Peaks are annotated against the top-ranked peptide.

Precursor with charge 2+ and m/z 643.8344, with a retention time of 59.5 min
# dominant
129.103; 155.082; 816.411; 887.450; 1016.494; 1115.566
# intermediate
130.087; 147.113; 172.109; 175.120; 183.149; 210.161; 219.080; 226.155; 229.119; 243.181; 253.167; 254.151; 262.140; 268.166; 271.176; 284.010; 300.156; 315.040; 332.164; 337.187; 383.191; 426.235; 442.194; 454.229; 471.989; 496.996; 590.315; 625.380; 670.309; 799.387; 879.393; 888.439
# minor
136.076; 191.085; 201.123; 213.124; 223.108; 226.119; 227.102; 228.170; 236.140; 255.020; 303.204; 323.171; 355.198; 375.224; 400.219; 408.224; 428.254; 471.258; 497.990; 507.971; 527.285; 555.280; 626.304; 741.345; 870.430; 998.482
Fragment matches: y1 +K (147.113), y2 +D (262.140), y3 +I (375.224), y5 +TN (590.315), y7 +PE (816.411), y8 +A (887.450), y9 +E (1016.494), y10 +V (1115.566), b1 +(+43.01)-K (172.109), b2 +V (271.176), b3 +E (400.219), b4 +A (471.258), y1-H2O (129.103), y1-NH3 (130.087), y7-NH3 (799.387), y8-NH3 (870.430), y9-H2O (998.482), b2-H2O (253.167), b2-NH3 (254.151), b3-NH3 (383.191), b4-NH3 (454.229), a2 (243.181), internal VE-CO (201.123), internal PE (227.102), internal VE (229.119), internal VEA (300.156), internal PETN (442.194), internal PETNI (555.280), internal PETNID (670.309)
Suggested sequence: (+43.01)-KVEAPETNIDK
Estimated confidence: 99%
Other contenders: n/a
Mods: carbamylation on the N-terminus; Formula: C54H91N15O21; Calculated mass: 1285.6514 Da; Precursor error: +2.2 ppm; Organism: Homo sapiens; Residues whose order the peaks leave open: P5-E6, T7-N8

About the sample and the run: The sample was sourced from Homo sapiens. Experimental condition: strain: HEK293T; material: cells; method: Q Exactive, data-dependent MS/MS. Enzyme used for proteolysis: trypsin. Spectra were acquired by HCD fragmentation.